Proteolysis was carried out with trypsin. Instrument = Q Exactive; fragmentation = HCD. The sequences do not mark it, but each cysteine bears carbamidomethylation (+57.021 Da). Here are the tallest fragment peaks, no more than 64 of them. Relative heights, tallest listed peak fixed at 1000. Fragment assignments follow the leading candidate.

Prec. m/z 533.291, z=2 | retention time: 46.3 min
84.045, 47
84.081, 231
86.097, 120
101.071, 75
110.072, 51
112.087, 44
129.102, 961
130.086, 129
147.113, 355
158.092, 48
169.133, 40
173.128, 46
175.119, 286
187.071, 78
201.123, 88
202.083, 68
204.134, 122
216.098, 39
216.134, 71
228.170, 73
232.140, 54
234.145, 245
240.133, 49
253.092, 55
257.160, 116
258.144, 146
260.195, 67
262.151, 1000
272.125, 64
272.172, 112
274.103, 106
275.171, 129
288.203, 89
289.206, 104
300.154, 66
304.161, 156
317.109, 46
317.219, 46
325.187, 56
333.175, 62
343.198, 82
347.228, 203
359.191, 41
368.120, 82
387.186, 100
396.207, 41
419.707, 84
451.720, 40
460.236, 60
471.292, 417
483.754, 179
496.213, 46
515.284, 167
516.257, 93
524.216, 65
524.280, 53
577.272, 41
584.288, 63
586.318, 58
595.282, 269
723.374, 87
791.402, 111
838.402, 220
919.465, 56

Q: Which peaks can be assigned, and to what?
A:
84.045: imm Q-NH3
84.081: imm K-NH3
101.071: imm Q
110.072: imm H
129.102: y1-H2O
130.086: y1-NH3
147.113: y1
228.170: b2
257.160: y2-H2O
258.144: y2-NH3
275.171: y2
325.187: b3-H2O
343.198: b3
368.120: int DHD
396.207: b7++
419.707: y7++
451.720: b8-NH3++
460.236: b8++
471.292: y4
483.754: y8++
496.213: int KDHD
524.280: precursor-H2O++
577.272: b5-H2O
586.318: y5
595.282: b5
723.374: y6
791.402: b7
838.402: y7
919.465: b8

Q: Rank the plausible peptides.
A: VKDHDPVQK
Confidence: 99%

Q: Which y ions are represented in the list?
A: y1, y2, y4, y5, y6, y7 and y8.

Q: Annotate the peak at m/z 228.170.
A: That's b2 at m/z 228.170, in other words the first 2 residues (VK), charge 1+.

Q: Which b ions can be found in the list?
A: b2, b3, b5, b7 and b8.

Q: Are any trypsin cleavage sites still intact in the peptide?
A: The enzyme failed to cut after K2, giving a count of 1.